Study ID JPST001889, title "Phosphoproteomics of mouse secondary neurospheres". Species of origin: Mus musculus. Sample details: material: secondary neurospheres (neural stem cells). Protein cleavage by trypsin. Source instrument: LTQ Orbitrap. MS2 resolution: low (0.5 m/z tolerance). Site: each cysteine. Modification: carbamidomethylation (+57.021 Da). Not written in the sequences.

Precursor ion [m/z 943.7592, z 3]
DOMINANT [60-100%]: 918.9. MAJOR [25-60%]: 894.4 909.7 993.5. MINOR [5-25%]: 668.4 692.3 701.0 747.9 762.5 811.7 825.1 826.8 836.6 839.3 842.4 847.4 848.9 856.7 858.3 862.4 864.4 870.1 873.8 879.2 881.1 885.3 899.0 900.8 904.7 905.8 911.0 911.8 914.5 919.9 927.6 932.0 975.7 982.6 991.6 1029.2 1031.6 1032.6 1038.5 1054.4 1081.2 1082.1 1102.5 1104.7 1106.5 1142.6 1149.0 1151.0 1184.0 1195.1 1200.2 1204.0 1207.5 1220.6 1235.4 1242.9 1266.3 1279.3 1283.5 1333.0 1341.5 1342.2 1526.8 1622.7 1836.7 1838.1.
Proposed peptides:
1) EAAVLS(ph)EEELDQEVTIGDEPDSFVK, highly likely, 90%
Calculated monoisotopic mass: 2828.2529 Da
Precursor mass error: +1.0 ppm
Backbone bonds with an ion: 5 of 24
Protein match: Actin cross-linking family 7 (Macf1, B1ARU4)
Residues: 2963-2987
Organism: Mus musculus
Neutral mass: 2828.256 Da
Order not fixed by the main ion series: E1-E9, L10-V14, G17-E19, P20-K25
Peaks accounted for:
y6+ 692.3
y9+ 993.5
y10+ 1106.5
y11+ 1207.5
b9+ 1038.5
b14+ 1622.7
b15++ 862.4
b16++ 918.9
y19-H2O++ 1081.2
y23-H3PO4++ 1266.3
b16-H3PO4++ 870.1
b13++ or b7-H2O+ 762.5
b16-H2O++ or b8+ 909.7